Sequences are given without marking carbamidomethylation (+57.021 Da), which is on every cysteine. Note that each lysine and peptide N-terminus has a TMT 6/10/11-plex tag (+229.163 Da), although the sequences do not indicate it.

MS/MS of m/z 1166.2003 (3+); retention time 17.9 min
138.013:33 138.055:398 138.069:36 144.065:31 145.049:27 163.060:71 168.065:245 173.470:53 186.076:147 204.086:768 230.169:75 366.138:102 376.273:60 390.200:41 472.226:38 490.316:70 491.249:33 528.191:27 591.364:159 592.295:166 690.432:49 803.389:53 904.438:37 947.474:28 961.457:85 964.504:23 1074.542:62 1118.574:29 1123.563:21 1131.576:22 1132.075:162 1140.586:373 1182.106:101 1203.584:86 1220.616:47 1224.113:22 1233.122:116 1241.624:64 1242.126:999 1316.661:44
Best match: CTTPNTGIEICN[+1216.4229]VTNK - 90%
Elemental formula: C135[13C]8H240N26[15N]2O67S2; Share of listed intensity explained: 83%; Protein match: C3H1-type domain-containing protein (CTHT_0018490, G0S2U2); Organism: Chaetomium thermophilum; Residues whose order the peaks leave open: P4-N5, C11-N12
Peak labels:
* 376.273 = y(1)
* 490.316 = y(2)
* 591.364 = y(3)
* 690.432 = y(4)
* 964.504 = y(6)
* 390.200 = b(1)
* 491.249 = b(2)
* 592.295 = b(3)
* 803.389 = b(5)
* 904.438 = b(6)
* 961.457 = b(7)
* 1074.542 = b(8)
* 1203.584 = b(9)
* 1316.661 = b(10)
* 947.474 = y(6)-NH3
* 138.055 = HexNAc fragment
* 144.065 = HexNAc fragment
* 168.065 = HexNAc-2H2O
* 186.076 = HexNAc-H2O
* 204.086 = HexNAc
* 366.138 = HexHexNAc
* 528.191 = Hex2HexNAc
* 1140.586 = Y0 2+
* 1242.126 = Y1 2+
* 230.169 = tag ion

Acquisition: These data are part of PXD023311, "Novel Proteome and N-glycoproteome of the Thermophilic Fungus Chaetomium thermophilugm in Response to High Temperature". Sample species: Thermochaetoides thermophila. Experimental condition: strain: CGMCC 3.17990; material: mycelium; medium: CCM medium; time: 3 days growth; temperature: 30, 50 and 55 °C mixed in one TMT set; fraction: 4. Protease for the digest: trypsin. Spectra from Q Exactive Plus, fragmentation method HCD.